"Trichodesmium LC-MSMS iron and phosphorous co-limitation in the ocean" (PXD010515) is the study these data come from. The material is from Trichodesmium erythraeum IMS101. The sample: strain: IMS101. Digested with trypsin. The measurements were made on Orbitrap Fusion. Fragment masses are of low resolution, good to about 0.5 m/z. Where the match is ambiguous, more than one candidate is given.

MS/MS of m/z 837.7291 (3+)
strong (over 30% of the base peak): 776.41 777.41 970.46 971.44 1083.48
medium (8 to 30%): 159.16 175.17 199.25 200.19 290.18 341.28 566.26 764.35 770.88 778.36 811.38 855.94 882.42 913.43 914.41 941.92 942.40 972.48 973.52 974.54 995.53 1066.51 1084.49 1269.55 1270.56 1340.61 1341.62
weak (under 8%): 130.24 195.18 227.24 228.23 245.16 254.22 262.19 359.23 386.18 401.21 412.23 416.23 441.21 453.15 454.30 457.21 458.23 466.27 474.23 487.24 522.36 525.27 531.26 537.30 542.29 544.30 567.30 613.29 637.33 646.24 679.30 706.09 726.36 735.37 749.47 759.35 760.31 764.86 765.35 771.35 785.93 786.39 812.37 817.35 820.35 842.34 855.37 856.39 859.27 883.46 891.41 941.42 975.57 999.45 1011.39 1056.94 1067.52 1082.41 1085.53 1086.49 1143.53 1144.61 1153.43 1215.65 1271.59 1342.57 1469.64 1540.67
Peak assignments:
m/z 159.16: W immonium
m/z 175.17: y1
m/z 254.22: b3
m/z 290.18: y2
m/z 457.21: y7^2
m/z 522.36: b11^2
m/z 542.29: y9^2
m/z 566.26: y4
m/z 567.30: y4 13C
m/z 679.30: y5
m/z 759.35: y6-17
m/z 770.88: y13^2
m/z 771.35: b15^2
m/z 776.41: y6
m/z 777.41: y6 13C
m/z 842.34: b9-17
m/z 855.94: y15^2
m/z 859.27: b9
m/z 913.43: y7
m/z 941.92: y17^2
m/z 970.46: y8
m/z 971.44: y8 13C
m/z 973.52: b19^2
m/z 1066.51: y9-17
m/z 1067.52: y9-17 13C
m/z 1083.48: y9
m/z 1084.49: y9 13C
m/z 1269.55: y10
m/z 1340.61: y11
m/z 1341.62: y11 13C
Possible peptides:
1. VGPM(ox)NN(deam)GDGLAQAWLGHPIFEDR, 75%
2. VGPM(ox)NNGDGLAQ(deam)AWLGHPIFEDR, 10%
3. VGPM(ox)N(deam)NGDGLAQAWLGHPIFEDR, 5%
Same sequence; the site is what is uncertain.
Organism: Trichodesmium erythraeum
Observed mass: 2510.165 Da